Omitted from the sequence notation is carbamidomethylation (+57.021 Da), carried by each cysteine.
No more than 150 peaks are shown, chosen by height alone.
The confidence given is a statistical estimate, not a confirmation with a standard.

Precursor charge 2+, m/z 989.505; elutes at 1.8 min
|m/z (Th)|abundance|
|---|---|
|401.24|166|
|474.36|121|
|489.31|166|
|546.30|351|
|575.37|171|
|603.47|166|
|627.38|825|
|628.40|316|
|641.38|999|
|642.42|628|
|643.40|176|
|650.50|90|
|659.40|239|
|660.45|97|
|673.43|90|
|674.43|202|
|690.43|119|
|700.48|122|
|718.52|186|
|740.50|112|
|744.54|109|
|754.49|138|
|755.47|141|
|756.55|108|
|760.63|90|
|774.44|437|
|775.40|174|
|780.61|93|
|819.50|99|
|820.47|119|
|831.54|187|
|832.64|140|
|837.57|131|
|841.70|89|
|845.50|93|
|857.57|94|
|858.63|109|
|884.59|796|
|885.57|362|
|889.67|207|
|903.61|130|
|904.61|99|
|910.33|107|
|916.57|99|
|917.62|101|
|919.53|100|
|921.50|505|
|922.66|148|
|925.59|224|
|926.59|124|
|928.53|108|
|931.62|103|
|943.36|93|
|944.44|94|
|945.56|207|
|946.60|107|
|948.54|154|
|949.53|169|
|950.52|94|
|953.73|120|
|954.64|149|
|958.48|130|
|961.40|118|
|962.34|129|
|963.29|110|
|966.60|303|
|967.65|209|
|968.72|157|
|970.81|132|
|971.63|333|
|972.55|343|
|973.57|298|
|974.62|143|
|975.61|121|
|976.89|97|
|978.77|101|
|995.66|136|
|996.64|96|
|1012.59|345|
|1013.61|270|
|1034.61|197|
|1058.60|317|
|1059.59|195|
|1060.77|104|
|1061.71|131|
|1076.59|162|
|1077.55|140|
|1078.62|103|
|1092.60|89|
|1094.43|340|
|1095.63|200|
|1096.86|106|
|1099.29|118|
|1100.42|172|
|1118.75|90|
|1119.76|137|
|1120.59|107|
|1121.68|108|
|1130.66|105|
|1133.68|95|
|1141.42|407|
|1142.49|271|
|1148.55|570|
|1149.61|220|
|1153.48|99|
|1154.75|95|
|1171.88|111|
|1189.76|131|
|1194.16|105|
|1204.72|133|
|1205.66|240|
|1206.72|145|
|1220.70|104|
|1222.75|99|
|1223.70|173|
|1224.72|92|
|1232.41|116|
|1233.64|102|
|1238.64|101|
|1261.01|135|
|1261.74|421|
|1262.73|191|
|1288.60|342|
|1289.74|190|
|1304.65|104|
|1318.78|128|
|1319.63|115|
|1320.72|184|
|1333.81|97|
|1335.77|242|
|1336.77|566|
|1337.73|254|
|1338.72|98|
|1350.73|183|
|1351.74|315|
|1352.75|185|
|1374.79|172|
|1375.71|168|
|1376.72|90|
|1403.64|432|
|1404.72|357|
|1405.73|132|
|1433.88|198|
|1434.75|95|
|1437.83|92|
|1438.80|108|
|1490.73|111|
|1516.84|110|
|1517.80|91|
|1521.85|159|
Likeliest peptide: SLNFLDFEQPIAELE[+14.0157]AK [medium] / SLNFLDFEQPIAE[+14.0157]LEAK [very low]
Same sequence; the site is what is uncertain.
Matched peaks for the first candidate:
- 884.59: y8
- 1403.64: y12
- 1141.42: y10
- 885.57: y8 iso1
- 1404.72: y12 iso1
- 1012.59: y9
- 1288.60: y11
- 1094.43: b9
- 966.60: b8
- 1142.49: y10 iso1
- 1013.61: y9 iso1
- 967.65: b8 iso1
- 674.43: y6
- 1095.63: b9 iso1
- 1289.74: y11 iso1
- 575.37: b5
- 603.47: y5
- 474.36: y4
- 690.43: b6
- 1516.84: y13
- 1304.65: b11
- 1517.80: y13 iso1

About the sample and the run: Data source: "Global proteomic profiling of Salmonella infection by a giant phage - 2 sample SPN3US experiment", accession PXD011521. Cells pelleted and boiled in SDS buffer; SDS-PAGE with six gel slices per lane; TCEP reduction, iodoacetamide alkylation, trypsin digestion; label-free HPLC-ESI-MS/MS on an LTQ Orbitrap Velos Pro. Protein cleavage by trypsin. Tandem mass spectra were obtained on LTQ Orbitrap Velos. Fragment masses are of low resolution, good to about 0.5 m/z.